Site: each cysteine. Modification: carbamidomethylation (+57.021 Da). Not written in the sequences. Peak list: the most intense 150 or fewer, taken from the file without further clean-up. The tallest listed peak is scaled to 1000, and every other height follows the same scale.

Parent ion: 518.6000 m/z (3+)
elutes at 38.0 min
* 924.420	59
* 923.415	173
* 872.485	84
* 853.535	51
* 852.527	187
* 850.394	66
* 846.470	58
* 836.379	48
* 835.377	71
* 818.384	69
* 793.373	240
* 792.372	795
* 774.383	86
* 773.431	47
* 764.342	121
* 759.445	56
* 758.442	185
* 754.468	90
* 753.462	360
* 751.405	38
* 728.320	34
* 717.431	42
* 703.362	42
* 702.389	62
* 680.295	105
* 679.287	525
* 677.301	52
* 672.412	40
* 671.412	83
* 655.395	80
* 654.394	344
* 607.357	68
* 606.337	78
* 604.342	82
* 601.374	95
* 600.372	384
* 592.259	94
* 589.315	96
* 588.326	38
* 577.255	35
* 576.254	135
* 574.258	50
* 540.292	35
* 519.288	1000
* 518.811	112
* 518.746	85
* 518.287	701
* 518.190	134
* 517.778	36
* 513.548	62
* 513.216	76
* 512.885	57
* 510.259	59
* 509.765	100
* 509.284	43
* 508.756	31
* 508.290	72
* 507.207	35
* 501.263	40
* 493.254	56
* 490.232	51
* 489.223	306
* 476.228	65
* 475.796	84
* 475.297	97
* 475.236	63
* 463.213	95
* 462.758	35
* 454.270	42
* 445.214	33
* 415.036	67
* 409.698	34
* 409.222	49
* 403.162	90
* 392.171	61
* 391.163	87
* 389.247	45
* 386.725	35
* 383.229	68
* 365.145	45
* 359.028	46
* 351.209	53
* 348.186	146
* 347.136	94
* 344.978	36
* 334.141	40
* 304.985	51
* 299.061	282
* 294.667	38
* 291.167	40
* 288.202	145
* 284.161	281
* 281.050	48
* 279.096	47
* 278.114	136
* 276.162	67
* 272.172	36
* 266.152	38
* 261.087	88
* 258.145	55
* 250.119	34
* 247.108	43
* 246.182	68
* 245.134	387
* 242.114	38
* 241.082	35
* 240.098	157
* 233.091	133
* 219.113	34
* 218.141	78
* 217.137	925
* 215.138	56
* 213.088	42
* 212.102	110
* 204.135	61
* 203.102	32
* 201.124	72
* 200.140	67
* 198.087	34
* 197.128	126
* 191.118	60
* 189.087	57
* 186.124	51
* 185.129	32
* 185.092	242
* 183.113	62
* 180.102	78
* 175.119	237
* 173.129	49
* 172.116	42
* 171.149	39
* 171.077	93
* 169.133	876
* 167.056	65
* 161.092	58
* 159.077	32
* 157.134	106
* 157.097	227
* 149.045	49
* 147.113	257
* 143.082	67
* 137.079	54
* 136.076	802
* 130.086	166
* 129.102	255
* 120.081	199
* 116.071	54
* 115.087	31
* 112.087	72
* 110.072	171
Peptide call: QVQHILASTSPCGR
Confidence in the match: 0.90
Also possible: none found
Mods: only the fixed ones; Calculated monoisotopic mass: 1552.7780 Da; Cleavages seen: 8 of 13; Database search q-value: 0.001; Order taken from the database: Q1-H4, P11-G13
Peak assignments:
ion	m/z
imm. H	110.072
imm. R-NH3	112.087
y1	175.119
a2	200.140
b5-H2O++	294.667
b6-H2O++	351.209
b7-H2O++	386.725
b4-H2O	475.236
b4-NH3	476.228
y4	489.223
b4	493.254
y5	576.254
y5 iso1	577.255
b5-H2O	588.326
b5-NH3	589.315
b5	606.337
y6	677.301
b6-NH3	702.389
y7	764.342
b7-NH3	773.431
y8	835.377
y8 iso1	836.379
Further peaks fit a co-eluting peptide: SPVVGTHLVK, charge 2, m/z 518.81; its peaks: y1 147.113, b2 185.092, y2 246.182, b3 284.161, b4 383.229, y6 654.394, y7 753.462, y8 852.527

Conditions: Enzyme used for proteolysis: trypsin. MS instrument: Q Exactive HF-X | fragmentation: HCD.